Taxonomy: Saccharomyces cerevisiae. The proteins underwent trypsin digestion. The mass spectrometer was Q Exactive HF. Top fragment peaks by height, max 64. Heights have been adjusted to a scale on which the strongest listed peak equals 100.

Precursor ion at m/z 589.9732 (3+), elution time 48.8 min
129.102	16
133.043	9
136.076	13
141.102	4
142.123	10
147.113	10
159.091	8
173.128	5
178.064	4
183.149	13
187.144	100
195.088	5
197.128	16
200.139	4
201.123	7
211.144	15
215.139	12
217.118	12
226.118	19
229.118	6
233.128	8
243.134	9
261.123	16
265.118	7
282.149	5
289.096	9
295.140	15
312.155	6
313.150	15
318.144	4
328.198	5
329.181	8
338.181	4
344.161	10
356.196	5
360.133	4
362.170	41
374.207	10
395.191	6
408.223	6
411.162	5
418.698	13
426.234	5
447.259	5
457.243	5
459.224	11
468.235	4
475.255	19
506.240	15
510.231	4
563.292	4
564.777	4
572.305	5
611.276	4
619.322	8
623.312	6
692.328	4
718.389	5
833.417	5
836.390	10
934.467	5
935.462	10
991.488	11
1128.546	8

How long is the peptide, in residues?
The peptide has 16 residues.

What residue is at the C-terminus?
Lysine [K].

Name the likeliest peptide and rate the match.
1) TIPQSIHGTDVLC(cam)QAK	secure

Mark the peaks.
147.113 is y1, 506.240 is y4, 619.322 is y5, 718.389 is y6, 833.417 is y7, 934.467 is y8, 991.488 is y9, 1128.546 is y10, 564.777 is y10²⁺, 215.139 is b2, 129.102 is y1-H2O, 200.139 is y2-H2O, 201.123 is y2-NH3, 328.198 is y3-H2O, 329.181 is y3-NH3, 459.224 is y8-NH3²⁺, 197.128 is b2-H2O, 187.144 is a2, 295.140 is internal PQS-H2O, 313.150 is internal PQS, 338.181 is internal SIH, 360.133 is internal C(cam)QA, 411.162 is internal HGTD, 426.234 is internal IPQS, 563.292 is internal PQSIH, 133.043 is imm(C(cam))